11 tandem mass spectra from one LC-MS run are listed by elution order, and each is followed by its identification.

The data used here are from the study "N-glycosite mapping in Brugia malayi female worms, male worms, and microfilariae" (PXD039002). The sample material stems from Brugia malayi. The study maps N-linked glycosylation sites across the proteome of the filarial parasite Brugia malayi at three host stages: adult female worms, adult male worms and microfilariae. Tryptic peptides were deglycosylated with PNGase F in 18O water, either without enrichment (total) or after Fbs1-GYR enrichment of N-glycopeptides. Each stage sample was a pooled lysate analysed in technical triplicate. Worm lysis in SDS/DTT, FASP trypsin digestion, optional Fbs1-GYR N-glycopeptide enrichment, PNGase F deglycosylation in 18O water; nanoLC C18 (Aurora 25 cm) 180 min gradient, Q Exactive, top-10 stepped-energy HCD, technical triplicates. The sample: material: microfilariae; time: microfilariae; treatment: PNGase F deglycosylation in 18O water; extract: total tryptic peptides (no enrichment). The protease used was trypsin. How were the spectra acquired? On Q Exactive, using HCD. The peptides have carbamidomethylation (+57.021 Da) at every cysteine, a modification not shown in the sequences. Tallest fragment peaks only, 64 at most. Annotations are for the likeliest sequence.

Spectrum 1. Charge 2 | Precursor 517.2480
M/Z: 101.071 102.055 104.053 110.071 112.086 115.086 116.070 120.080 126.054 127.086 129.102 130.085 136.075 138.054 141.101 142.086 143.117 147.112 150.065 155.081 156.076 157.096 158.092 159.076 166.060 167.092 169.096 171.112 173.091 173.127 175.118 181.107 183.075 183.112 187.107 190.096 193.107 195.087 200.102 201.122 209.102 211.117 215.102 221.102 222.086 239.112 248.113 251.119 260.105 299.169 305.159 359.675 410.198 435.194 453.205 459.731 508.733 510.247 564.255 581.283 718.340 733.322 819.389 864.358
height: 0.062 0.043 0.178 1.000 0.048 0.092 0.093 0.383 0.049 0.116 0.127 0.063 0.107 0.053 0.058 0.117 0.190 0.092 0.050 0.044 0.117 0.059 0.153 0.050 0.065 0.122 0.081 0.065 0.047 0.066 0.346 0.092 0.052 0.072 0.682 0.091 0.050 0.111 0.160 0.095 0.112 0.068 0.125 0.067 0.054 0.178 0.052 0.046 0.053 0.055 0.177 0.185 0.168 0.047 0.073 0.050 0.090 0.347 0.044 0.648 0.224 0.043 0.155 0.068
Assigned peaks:
m/z 175.118: y(1)+
m/z 510.247: y(4)+
m/z 581.283: y(5)+
m/z 718.340: y(6)+
m/z 359.675: y(6)++
m/z 819.389: y(7)+
m/z 410.198: y(7)++
m/z 459.731: y(8)++
m/z 215.102: b(2)+
m/z 453.205: b(4)+
m/z 158.092: y(1)-NH3+
m/z 305.159: y(2)-NH3+
m/z 564.255: y(5)-NH3+
m/z 435.194: b(4)-H2O+
m/z 187.107: a(2)+
m/z 508.733: p-NH3++
m/z 173.127: int. VT-CO
m/z 181.107: int. HA-CO
m/z 183.112: int. VT-H2O
m/z 201.122: int. VT
m/z 209.102: int. HA
m/z 211.117: int. TH-CO
m/z 221.102: int. TH-H2O
m/z 239.112: int. TH
m/z 260.105: int. AGM
m/z 104.053: imm M
m/z 110.071: imm H
m/z 112.086: imm R-NH3
m/z 120.080: imm F
Putative IDs:
  DVTHAGMFR: 99%
PTMs: none
Theoretical neutral mass: 1032.4811 Da
Error: +0.3 ppm

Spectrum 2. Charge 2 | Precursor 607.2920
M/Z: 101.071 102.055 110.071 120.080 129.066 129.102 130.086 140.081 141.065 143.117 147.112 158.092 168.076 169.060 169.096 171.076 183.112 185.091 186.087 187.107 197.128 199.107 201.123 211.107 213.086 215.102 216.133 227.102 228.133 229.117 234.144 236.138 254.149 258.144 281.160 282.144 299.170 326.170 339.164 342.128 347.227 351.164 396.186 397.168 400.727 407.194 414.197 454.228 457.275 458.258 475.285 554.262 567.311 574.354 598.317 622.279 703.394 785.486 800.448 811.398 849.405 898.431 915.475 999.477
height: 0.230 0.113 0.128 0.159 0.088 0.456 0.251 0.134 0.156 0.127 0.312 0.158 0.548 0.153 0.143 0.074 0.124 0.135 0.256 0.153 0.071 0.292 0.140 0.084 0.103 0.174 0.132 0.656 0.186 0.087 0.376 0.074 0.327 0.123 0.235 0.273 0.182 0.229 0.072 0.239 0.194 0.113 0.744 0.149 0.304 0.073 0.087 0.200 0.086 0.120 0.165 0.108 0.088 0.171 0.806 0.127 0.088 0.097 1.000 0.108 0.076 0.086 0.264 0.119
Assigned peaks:
m/z 147.112: y(1)+
m/z 407.194: y(3)+
m/z 554.262: y(4)+
m/z 811.398: y(7)+
m/z 898.431: y(8)+
m/z 999.477: y(9)+
m/z 215.102: b(2)+
m/z 129.102: y(1)-H2O+
m/z 130.086: y(1)-NH3+
m/z 258.144: y(2)-H2O+
m/z 187.107: a(2)+
m/z 102.055: imm E
m/z 120.080: imm F
Putative IDs:
  VDTSSAVFMEK: 90%
PTMs: none
Theoretical neutral mass: 1212.5696 Da
Error: -0.2 ppm

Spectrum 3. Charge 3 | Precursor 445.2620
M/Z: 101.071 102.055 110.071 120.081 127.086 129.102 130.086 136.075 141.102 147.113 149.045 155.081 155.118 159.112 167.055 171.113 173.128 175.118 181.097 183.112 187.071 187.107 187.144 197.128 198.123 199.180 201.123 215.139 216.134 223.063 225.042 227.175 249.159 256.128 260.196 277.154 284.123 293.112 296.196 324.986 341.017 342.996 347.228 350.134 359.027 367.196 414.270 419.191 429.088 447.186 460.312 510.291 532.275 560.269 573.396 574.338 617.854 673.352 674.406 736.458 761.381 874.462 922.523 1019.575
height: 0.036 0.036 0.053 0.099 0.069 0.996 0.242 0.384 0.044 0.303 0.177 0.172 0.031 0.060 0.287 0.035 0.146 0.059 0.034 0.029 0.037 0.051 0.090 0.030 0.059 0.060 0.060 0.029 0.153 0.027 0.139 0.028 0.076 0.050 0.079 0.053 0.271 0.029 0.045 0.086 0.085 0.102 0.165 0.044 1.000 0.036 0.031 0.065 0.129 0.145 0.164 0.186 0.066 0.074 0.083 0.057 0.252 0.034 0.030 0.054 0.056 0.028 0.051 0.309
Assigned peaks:
m/z 147.113: y(1)+
m/z 260.196: y(2)+
m/z 347.228: y(3)+
m/z 460.312: y(4)+
m/z 573.396: y(5)+
m/z 736.458: y(6)+
m/z 922.523: y(8)+
m/z 1019.575: y(9)+
m/z 510.291: y(9)++
m/z 574.338: y(10)++
m/z 617.854: y(11)++
m/z 187.107: b(2)+
m/z 761.381: b(7)+
m/z 874.462: b(8)+
m/z 129.102: y(1)-H2O+
m/z 130.086: y(1)-NH3+
m/z 159.112: a(2)+
m/z 284.123: int. PGE
m/z 350.134: int. GEY
m/z 447.186: int. PGEY
m/z 560.269: int. PGEYL
m/z 673.352: int. PGEYLI
m/z 102.055: imm E
m/z 136.075: imm Y
Putative IDs:
  VSKPGEYLISIK: 99%
PTMs: none
Theoretical neutral mass: 1332.7653 Da
Error: -0.8 ppm

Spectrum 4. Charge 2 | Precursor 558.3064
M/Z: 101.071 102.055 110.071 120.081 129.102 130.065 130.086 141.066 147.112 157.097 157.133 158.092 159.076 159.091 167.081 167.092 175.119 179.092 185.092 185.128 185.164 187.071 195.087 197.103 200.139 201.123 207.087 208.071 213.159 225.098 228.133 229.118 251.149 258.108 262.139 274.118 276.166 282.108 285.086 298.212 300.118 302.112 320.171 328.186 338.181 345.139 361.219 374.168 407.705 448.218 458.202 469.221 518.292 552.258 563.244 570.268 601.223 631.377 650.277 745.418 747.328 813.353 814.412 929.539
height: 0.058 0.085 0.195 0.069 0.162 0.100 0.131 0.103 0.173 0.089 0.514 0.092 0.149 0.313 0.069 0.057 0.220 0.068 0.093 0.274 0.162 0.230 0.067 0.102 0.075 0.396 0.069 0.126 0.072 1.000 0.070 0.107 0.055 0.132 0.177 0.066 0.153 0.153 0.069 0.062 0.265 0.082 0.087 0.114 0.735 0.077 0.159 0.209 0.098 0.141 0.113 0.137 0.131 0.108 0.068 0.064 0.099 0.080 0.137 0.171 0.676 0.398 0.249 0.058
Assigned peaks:
m/z 175.119: y(1)+
m/z 276.166: y(2)+
m/z 518.292: y(4)+
m/z 631.377: y(5)+
m/z 745.418: y(6)+
m/z 929.539: y(8)+
m/z 187.071: b(2)+
m/z 258.108: b(3)+
m/z 158.092: y(1)-NH3+
m/z 159.076: a(2)+
m/z 102.055: imm E
Putative IDs:
  GEALNILETR: 90%
PTMs: none
Theoretical neutral mass: 1114.5982 Da
Error: +0.0 ppm
Probable second peptide in the scan: SHLMTQDIPSDWDK, charge 3, m/z 558.26; its peaks: y(1)+ 147.112, b(2)+ 225.098, y(2)+ 262.139, b(3)+ 338.181, y(3)+ 448.218, b(4)+ 469.221, y(4)+ 563.244, b(5)+ 570.268, y(5)+ 650.277, y(6)+ 747.328, b(7)+ 813.353

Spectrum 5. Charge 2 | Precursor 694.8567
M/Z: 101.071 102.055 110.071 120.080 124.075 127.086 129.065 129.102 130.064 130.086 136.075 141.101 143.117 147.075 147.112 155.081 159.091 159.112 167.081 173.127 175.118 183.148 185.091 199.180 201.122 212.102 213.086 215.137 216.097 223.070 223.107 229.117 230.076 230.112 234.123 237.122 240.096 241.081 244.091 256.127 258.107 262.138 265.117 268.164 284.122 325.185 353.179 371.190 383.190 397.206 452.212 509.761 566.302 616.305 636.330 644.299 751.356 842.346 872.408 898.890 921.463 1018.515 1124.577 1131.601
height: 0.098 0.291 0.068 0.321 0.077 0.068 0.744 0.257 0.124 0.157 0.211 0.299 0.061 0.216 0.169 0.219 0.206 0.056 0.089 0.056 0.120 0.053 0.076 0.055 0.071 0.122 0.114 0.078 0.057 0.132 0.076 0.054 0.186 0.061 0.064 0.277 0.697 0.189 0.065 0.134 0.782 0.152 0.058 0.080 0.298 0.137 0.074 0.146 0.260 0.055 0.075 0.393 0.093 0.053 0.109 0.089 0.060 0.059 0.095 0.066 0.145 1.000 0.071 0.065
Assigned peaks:
m/z 147.112: y(1)+
m/z 262.138: y(2)+
m/z 636.330: y(5)+
m/z 751.356: y(6)+
m/z 921.463: y(8)+
m/z 1018.515: y(9)+
m/z 509.761: y(9)++
m/z 1131.601: y(10)+
m/z 566.302: y(10)++
m/z 258.107: b(2)+
m/z 371.190: b(3)+
m/z 129.102: y(1)-H2O+
m/z 130.086: y(1)-NH3+
m/z 240.096: b(2)-H2O+
m/z 241.081: b(2)-NH3+
m/z 353.179: b(3)-H2O+
m/z 102.055: a(1)+
m/z 230.112: a(2)+
m/z 127.086: int. PG-CO
m/z 155.081: int. PG
m/z 201.122: int. LD-CO
m/z 229.117: int. LD
m/z 230.076: int. DN
m/z 268.164: int. IPG
m/z 383.190: int. PGLD
m/z 644.299: int. PGLDNF
m/z 101.071: imm Q
m/z 120.080: imm F
Putative IDs:
  EQIPGLDNFLDK: 99%
PTMs: none
Theoretical neutral mass: 1387.6983 Da
Error: +0.4 ppm

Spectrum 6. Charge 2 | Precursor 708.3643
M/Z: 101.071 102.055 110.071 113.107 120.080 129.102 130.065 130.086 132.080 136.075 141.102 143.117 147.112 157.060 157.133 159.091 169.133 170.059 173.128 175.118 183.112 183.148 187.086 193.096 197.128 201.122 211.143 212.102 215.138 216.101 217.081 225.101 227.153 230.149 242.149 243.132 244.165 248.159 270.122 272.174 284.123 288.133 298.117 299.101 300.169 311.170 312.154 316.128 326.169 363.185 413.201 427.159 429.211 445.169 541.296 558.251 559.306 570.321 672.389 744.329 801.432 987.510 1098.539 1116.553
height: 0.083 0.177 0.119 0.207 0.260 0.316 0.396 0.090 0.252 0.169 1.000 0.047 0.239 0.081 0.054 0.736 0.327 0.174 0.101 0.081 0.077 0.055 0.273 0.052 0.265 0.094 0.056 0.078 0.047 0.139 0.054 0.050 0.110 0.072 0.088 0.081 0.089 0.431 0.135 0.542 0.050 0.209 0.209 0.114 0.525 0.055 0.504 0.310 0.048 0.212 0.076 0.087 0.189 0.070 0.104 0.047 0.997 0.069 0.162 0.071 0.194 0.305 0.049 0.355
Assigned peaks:
m/z 147.112: y(1)+
m/z 248.159: y(2)+
m/z 363.185: y(3)+
m/z 559.306: y(5)+
m/z 672.389: y(6)+
m/z 801.432: y(7)+
m/z 987.510: y(8)+
m/z 1116.553: y(9)+
m/z 300.169: b(2)+
m/z 429.211: b(3)+
m/z 744.329: b(5)+
m/z 129.102: y(1)-H2O+
m/z 130.086: y(1)-NH3+
m/z 230.149: y(2)-H2O+
m/z 541.296: y(5)-H2O+
m/z 1098.539: y(9)-H2O+
m/z 272.174: a(2)+
m/z 169.133: int. PV-CO
m/z 183.148: int. IP-CO
m/z 197.128: int. PV
m/z 211.143: int. IP
m/z 215.138: int. EI-CO
m/z 217.081: int. DT
m/z 243.132: int. EI
m/z 288.133: int. WE-CO
m/z 298.117: int. WE-H2O
m/z 312.154: int. PVD
m/z 316.128: int. WE
m/z 413.201: int. PVDT
m/z 427.159: int. EWE-H2O
m/z 445.169: int. EWE
m/z 558.251: int. EWEI
m/z 102.055: imm E
m/z 159.091: imm W
Putative IDs:
  IWEWEIPVDTK: 99%
PTMs: none
Theoretical neutral mass: 1414.7133 Da
Error: +0.6 ppm

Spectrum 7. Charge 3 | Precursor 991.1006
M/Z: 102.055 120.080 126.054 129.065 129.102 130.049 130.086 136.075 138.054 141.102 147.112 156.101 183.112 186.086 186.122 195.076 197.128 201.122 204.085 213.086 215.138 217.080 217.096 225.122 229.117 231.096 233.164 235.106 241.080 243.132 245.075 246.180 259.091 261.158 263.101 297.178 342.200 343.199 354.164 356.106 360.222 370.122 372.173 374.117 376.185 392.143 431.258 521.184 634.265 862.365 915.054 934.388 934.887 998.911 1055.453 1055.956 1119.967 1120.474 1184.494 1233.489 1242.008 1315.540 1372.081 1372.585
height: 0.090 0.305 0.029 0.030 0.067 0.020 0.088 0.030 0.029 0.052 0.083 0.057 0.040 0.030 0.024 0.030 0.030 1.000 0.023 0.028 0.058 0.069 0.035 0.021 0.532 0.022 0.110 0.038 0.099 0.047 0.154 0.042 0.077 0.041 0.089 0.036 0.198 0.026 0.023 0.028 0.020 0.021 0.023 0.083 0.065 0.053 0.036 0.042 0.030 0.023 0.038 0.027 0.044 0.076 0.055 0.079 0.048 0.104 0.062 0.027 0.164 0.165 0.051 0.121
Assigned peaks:
m/z 147.112: y(1)+
m/z 246.180: y(2)+
m/z 360.222: y(3)+
m/z 431.258: y(4)+
m/z 934.388: y(15)++
m/z 998.911: y(16)++
m/z 1055.453: y(17)++
m/z 1119.967: y(18)++
m/z 1184.494: y(19)++
m/z 1242.008: y(20)++
m/z 1315.540: y(21)++
m/z 1372.081: y(22)++
m/z 915.054: y(22)+++
m/z 229.117: b(2)+
m/z 342.200: b(3)+
m/z 129.102: y(1)-H2O+
m/z 130.086: y(1)-NH3+
m/z 343.199: y(3)-NH3+
m/z 1233.489: y(20)-NH3++
m/z 201.122: a(2)+
m/z 186.086: int. AN
m/z 215.138: int. EI-CO
m/z 217.080: int. DE-CO
m/z 225.122: int. EI-H2O
m/z 231.096: int. EE-CO
m/z 233.164: int. LF-CO
m/z 235.106: int. FD-CO
m/z 241.080: int. EE-H2O
m/z 243.132: int. EI
m/z 245.075: int. DE
m/z 259.091: int. EE
m/z 261.158: int. LF
m/z 263.101: int. FD
m/z 354.164: int. EEI-H2O
m/z 356.106: int. DEE-H2O
m/z 372.173: int. EEI
m/z 374.117: int. DEE
m/z 376.185: int. LFD
m/z 392.143: int. FDE
m/z 521.184: int. FDEE
m/z 102.055: imm E
m/z 120.080: imm F
m/z 934.887: y(15)++ isotope
m/z 1055.956: y(17)++ isotope
m/z 1120.474: y(18)++ isotope
m/z 1372.585: y(22)++ isotope
Putative IDs:
  DILFDEEIEEEEEEDRFDEEANVK: 99%
PTMs: none
Theoretical neutral mass: 2970.2778 Da
Error: +0.7 ppm

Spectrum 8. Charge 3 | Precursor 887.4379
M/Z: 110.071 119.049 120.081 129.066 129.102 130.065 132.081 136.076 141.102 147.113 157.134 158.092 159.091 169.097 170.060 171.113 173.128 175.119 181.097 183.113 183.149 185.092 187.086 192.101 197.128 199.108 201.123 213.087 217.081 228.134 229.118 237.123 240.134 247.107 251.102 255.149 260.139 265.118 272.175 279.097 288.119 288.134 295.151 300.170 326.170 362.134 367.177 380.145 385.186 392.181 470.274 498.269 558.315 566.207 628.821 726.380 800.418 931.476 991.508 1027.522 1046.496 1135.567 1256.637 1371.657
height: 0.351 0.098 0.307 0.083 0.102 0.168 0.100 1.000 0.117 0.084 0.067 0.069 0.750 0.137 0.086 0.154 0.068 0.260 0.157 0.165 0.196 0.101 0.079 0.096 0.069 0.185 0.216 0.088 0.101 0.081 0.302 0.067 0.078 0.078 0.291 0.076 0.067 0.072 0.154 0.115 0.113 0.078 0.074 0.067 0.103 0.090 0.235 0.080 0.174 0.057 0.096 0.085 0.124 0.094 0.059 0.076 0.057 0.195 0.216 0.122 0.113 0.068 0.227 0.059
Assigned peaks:
m/z 175.119: y(1)+
m/z 558.315: y(4)+
m/z 931.476: y(8)+
m/z 1046.496: y(9)+
m/z 1256.637: y(11)+
m/z 628.821: y(11)++
m/z 1371.657: y(12)+
m/z 991.508: y(17)++
m/z 229.118: b(2)+
m/z 392.181: b(3)+
m/z 158.092: y(1)-NH3+
m/z 295.151: y(2)-NH3+
m/z 201.123: a(2)+
m/z 141.102: int. AP-CO
m/z 169.097: int. AP
m/z 171.113: int. PT-CO
m/z 181.097: int. PT-H2O
m/z 185.092: int. DP-CO
m/z 199.108: int. PT
m/z 213.087: int. DP
m/z 217.081: int. TD
m/z 237.123: int. YT-CO
m/z 247.107: int. YT-H2O
m/z 251.102: int. DY-CO
m/z 260.139: int. TW-CO
m/z 265.118: int. YT
m/z 272.175: int. WI-CO
m/z 279.097: int. DY
m/z 288.119: int. TDA
m/z 288.134: int. TW
m/z 300.170: int. WI
m/z 326.170: int. IDP
m/z 362.134: int. DYT-H2O
m/z 367.177: int. PTW-H2O
m/z 380.145: int. DYT
m/z 385.186: int. PTW
m/z 498.269: int. PTWI
m/z 726.380: int. PTWIID
m/z 110.071: imm H
m/z 120.081: imm F
m/z 136.076: imm Y
m/z 159.091: imm W
Putative IDs:
  IDYTDAPTWIIDPIDGTTNFVHR: 90%
PTMs: none
Theoretical neutral mass: 2659.2918 Da
Error: +0.0 ppm

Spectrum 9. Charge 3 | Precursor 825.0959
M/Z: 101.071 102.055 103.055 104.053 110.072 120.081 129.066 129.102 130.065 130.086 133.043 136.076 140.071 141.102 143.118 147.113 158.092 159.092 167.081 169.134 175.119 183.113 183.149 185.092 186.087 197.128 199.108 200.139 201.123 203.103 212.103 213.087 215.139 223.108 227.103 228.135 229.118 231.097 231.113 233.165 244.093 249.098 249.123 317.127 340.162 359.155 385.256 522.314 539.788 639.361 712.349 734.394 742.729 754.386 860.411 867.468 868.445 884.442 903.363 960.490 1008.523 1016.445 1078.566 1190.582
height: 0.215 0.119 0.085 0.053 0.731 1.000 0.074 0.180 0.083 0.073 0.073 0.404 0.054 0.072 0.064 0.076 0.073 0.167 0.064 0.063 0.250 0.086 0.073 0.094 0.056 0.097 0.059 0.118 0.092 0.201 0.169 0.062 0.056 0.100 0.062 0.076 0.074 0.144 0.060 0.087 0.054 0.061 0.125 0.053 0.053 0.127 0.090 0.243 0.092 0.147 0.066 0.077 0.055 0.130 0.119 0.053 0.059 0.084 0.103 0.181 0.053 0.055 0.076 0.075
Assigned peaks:
m/z 175.119: y(1)+
m/z 385.256: y(3)+
m/z 522.314: y(4)+
m/z 734.394: y(6)+
m/z 960.490: y(8)+
m/z 1190.582: y(10)+
m/z 1008.523: y(18)++
m/z 231.097: b(2)+
m/z 359.155: b(3)+
m/z 158.092: y(1)-NH3+
m/z 213.087: b(2)-H2O+
m/z 203.103: a(2)+
m/z 317.127: int. MNA
m/z 101.071: imm Q
m/z 102.055: imm E
m/z 104.053: imm M
m/z 110.072: imm H
Putative IDs:
  TEQVMNALLGLITEPEPDHPLR: 90%
PTMs: none
Theoretical neutral mass: 2472.2683 Da
Error: -1.0 ppm
Probable second peptide in the scan: LDQHYMDIFNDPNIDGFFLR, charge 3, m/z 824.05; its peaks: b(2)+ 229.118, y(5)+ 639.361, y(6)+ 754.386, y(7)+ 867.468, b(7)+ 903.363, b(8)+ 1016.445, y(9)+ 1078.566

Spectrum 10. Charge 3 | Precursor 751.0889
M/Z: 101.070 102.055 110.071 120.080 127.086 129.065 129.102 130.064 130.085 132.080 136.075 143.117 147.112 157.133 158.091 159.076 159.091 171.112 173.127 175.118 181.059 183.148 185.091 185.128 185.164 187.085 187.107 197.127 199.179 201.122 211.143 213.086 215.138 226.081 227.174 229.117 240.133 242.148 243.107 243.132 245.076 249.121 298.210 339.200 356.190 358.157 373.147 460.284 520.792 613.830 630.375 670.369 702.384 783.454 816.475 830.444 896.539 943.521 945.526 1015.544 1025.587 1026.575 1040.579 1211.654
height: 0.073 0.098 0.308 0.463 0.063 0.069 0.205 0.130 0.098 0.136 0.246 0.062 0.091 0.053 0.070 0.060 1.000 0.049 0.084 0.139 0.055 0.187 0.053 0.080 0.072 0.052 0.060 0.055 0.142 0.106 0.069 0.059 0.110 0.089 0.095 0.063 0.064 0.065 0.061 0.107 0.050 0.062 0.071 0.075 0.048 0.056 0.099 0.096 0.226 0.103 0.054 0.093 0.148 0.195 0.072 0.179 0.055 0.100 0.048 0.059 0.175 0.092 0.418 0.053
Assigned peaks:
m/z 175.118: y(1)+
m/z 460.284: y(4)+
m/z 702.384: y(6)+
m/z 830.444: y(7)+
m/z 943.521: y(8)+
m/z 1040.579: y(9)+
m/z 520.792: y(9)++
m/z 613.830: y(10)++
m/z 187.085: b(3)++
m/z 670.369: b(6)+
m/z 783.454: b(7)+
m/z 896.539: b(8)+
m/z 1025.587: b(9)+
m/z 1211.654: b(10)+
m/z 158.091: y(1)-NH3+
m/z 298.210: int. ILA
m/z 339.200: int. PIQ
m/z 356.190: int. IQN
m/z 358.157: int. DEI
m/z 101.070: imm Q
m/z 102.055: imm E
m/z 159.091: imm W
Putative IDs:
  KDEILAILEWPIQNQLATR: 99%
PTMs: none
Theoretical neutral mass: 2250.2372 Da
Error: +3.4 ppm

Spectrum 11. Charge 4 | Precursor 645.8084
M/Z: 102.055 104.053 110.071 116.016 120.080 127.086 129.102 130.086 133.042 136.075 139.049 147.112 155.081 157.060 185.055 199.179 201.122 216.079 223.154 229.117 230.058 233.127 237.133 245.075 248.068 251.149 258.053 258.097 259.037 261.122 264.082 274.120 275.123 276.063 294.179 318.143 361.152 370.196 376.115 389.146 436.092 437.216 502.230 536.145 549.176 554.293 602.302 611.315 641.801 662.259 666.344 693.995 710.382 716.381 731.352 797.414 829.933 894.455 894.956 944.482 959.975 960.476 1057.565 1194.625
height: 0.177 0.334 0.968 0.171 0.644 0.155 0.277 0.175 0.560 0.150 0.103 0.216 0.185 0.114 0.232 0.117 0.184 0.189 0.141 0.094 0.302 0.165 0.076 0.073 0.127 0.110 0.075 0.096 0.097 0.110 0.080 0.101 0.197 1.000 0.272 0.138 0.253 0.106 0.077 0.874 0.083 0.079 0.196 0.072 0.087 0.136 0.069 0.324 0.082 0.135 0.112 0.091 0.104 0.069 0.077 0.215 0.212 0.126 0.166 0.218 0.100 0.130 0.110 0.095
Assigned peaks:
m/z 147.112: y(1)+
m/z 294.179: y(2)+
m/z 554.293: y(4)+
m/z 611.315: y(5)+
m/z 710.382: y(6)+
m/z 797.414: y(7)+
m/z 944.482: y(8)+
m/z 1057.565: y(9)+
m/z 1194.625: y(10)+
m/z 666.344: y(11)++
m/z 829.933: y(14)++
m/z 894.455: y(15)++
m/z 959.975: y(16)++
m/z 731.352: y(18)+++
m/z 276.063: b(2)+
m/z 389.146: b(3)+
m/z 502.230: b(4)+
m/z 662.259: b(5)+
m/z 129.102: y(1)-H2O+
m/z 130.086: y(1)-NH3+
m/z 258.053: b(2)-H2O+
m/z 133.042: a(1)+
m/z 248.068: a(2)+
m/z 361.152: a(3)+
m/z 127.086: int. GP-CO
m/z 155.081: int. GP
m/z 201.122: int. DI-CO
m/z 223.154: int. HI-CO
m/z 229.117: int. DI
m/z 233.127: int. PY-CO
m/z 237.133: int. VH
m/z 245.075: int. ED
m/z 251.149: int. HI
m/z 261.122: int. PY
m/z 274.120: int. IC
m/z 275.123: int. HH
m/z 318.143: int. GPY
m/z 376.115: int. MED
m/z 536.145: int. CMED
m/z 102.055: imm E
m/z 104.053: imm M
m/z 110.071: imm H
m/z 120.080: imm F
m/z 136.075: imm Y
m/z 894.956: y(15)++ isotope
m/z 960.476: y(16)++ isotope
Putative IDs:
  CDIICMEDLVHHIFSVGPYFK: 99%
PTMs: only the fixed ones
Theoretical neutral mass: 2579.2011 Da
Error: +1.3 ppm